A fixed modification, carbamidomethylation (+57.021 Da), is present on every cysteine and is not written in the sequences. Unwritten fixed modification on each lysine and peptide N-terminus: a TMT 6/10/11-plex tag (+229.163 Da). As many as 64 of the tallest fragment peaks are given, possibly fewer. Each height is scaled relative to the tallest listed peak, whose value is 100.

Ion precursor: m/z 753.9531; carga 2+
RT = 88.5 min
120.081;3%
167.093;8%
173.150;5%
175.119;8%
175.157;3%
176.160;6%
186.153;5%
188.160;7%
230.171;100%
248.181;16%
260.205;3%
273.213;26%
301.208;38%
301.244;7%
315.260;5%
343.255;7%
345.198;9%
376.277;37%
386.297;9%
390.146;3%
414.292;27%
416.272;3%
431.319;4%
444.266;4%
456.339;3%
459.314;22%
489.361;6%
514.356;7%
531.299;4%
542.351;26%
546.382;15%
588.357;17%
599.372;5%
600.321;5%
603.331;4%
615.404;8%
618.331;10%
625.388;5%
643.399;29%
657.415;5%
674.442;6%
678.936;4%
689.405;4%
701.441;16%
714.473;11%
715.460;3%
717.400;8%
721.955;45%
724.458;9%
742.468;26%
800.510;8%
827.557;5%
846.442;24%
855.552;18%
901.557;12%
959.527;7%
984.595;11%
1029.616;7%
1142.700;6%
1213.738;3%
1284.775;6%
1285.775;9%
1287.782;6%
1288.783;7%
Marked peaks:
376.277 y1
301.208 b1
414.292 b2
542.351 b3
643.399 b4
742.468 b5
855.552 b6
984.595 b7
459.314 y2-CH4SO
588.357 y3-CH4SO
701.441 y4-CH4SO
800.510 y5-CH4SO
901.557 y6-CH4SO
1029.616 y7-CH4SO
1142.700 y8-CH4SO
625.388 b4-H2O
724.458 b5-H2O
273.213 a1
386.297 a2
514.356 a3
615.404 a4
714.473 a5
827.557 a6
721.955 precursor-CH4SO 2+
230.171 intact tag
Match: ALQTVIEM[+15.9949]K
Confidence: firm
Formula: C61[13C]8H121N13[15N]2O19S
Calculated mass: 1505.8893 Da
Measured neutral mass: 1505.892 Da
Apparently also in the isolation window: DVSSVELLM[+15.9949]NNHQGIK (3+), giving b2 444.266, y2 489.361, b3 531.299, y3 546.382, b4 618.331, y4 674.442, b5 717.400, b6 846.442, b7 959.527

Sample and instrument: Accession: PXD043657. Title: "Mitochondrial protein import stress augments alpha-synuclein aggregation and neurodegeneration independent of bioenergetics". Sample origin: Mus musculus. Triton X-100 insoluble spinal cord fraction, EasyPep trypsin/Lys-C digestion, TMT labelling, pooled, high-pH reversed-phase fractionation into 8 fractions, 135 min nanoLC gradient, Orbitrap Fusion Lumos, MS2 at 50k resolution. Conditions of this sample: material: spinal cord, Triton X-100 insoluble fraction; extract: 0.5% Triton X-100 insoluble fraction. The digesting enzyme was trypsin. The mass spectrometer used for acquisition was Orbitrap Fusion Lumos.